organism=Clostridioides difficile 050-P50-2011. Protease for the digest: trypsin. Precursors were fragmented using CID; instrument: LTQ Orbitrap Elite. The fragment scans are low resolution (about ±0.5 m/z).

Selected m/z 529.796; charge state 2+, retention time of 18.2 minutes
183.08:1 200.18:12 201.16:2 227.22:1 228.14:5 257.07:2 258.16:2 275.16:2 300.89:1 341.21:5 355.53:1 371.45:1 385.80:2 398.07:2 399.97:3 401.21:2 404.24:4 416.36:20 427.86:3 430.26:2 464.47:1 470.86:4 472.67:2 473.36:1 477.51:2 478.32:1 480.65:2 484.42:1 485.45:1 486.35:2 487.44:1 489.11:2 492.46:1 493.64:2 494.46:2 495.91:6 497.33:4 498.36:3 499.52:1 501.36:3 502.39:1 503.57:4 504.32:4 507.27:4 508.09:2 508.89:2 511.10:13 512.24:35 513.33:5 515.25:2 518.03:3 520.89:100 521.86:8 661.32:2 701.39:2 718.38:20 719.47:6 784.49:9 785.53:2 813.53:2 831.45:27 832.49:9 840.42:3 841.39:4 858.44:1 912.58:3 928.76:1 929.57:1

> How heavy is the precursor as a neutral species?
Mass (neutral) 1057.577 Da, computed as (m/z − 1.00728) × 2.

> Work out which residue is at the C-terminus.
K, that is, lysine.

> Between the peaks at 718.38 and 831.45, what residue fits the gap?
The distance between the peaks is 113.07, which fits the residue mass of leucine or isoleucine (L/I), 113.08.

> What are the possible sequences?
NIIGEKEQK
Est. probability: 99%
Runners-up: none found

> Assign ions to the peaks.
404.24	y3
661.32	y5
718.38	y6
831.45	y7
416.36	y7 2+
228.14	b2
341.21	b3
784.49	b7
912.58	b8
258.16	y2-NH3
515.25	y4-NH3
813.53	y7-H2O
200.18	a2
520.89	prec-H2O 2+
719.47	y6 M+1
785.53	b7 M+1
832.49	y7 M+1